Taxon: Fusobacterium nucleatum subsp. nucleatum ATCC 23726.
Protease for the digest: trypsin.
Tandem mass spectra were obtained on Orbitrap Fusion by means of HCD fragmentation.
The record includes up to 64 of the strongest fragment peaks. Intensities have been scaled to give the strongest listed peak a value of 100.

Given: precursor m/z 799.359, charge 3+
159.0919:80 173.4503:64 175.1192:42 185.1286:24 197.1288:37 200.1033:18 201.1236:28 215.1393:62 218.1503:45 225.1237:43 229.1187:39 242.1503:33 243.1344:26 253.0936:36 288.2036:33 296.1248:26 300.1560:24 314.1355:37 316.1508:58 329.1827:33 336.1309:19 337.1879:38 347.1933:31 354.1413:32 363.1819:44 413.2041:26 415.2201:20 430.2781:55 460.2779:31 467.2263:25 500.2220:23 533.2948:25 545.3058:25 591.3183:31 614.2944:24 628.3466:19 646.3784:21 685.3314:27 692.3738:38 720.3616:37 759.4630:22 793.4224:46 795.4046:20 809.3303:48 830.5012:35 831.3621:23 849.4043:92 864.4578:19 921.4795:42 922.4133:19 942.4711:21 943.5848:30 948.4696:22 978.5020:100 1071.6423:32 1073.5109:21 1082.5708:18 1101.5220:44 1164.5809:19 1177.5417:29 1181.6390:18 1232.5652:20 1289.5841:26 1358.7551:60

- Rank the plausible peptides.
  ELGMSPSEVASMDNVEEMLEAK [very strong, 99%]

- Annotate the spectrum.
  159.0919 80 unassigned
173.4503 64 unassigned
175.1192 42 unassigned
185.1286 24 unassigned
197.1288 37 unassigned
200.1033 18 unassigned
201.1236 28 y2-NH3
215.1393 62 a2
218.1503 45 y2
225.1237 43 b2-H2O
229.1187 39 unassigned
242.1503 33 unassigned
243.1344 26 b2
253.0936 36 unassigned
288.2036 33 unassigned
296.1248 26 PSE-H2O internal
300.1560 24 b3
314.1355 37 PSE internal
316.1508 58 SEV internal
329.1827 33 y3-H2O
336.1309 19 unassigned
337.1879 38 unassigned
347.1933 31 y3
354.1413 32 unassigned
363.1819 44 unassigned
413.2041 26 PSEV internal
415.2201 20 unassigned
430.2781 55 unassigned
460.2779 31 y4
467.2263 25 unassigned
500.2220 23 b5-H2O
533.2948 25 unassigned
545.3058 25 unassigned
591.3183 31 y5
614.2944 24 unassigned
628.3466 19 unassigned
646.3784 21 unassigned
685.3314 27 unassigned
692.3738 38 unassigned
720.3616 37 y6
759.4630 22 unassigned
793.4224 46 unassigned
795.4046 20 unassigned
809.3303 48 unassigned
830.5012 35 unassigned
831.3621 23 b8
849.4043 92 y7
864.4578 19 unassigned
921.4795 42 unassigned
922.4133 19 unassigned
942.4711 21 unassigned
943.5848 30 unassigned
948.4696 22 y8
978.5020 100 unassigned
1071.6423 32 unassigned
1073.5109 21 unassigned
1082.5708 18 unassigned
1101.5220 44 unassigned
1164.5809 19 unassigned
1177.5417 29 y10
1181.6390 18 unassigned
1232.5652 20 unassigned
1289.5841 26 unassigned
1358.7551 60 unassigned